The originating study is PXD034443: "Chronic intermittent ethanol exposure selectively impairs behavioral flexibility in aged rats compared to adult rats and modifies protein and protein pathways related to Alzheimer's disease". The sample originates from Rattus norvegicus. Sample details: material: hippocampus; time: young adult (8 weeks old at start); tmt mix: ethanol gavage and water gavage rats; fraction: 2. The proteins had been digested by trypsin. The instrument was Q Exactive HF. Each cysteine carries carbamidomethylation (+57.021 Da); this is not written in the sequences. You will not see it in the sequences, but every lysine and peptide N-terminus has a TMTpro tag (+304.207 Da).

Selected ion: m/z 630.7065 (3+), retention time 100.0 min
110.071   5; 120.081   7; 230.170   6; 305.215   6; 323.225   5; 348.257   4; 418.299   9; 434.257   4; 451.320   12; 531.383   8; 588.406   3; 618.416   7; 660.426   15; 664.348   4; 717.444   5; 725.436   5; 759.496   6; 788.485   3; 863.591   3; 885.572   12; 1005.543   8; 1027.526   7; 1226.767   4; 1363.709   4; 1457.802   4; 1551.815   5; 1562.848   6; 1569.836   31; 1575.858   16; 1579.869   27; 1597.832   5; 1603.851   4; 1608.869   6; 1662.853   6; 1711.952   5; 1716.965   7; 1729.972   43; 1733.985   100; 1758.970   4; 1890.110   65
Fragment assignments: 451.32 = y(1) | 863.59 = y(5) | 1226.77 = y(8) | 434.26 = b(1) | 664.35 = b(3) | 1027.53 = b(6) | 1890.11 = prec | 305.22 = tag ion
Peptide call: ETELLDLSLVK and a sodium ion in place of a proton (+21.982 Da), position not fixed by the fragments
Chance of being right: 0.30
Close rivals: none found
Observed mass: 1889.098 Da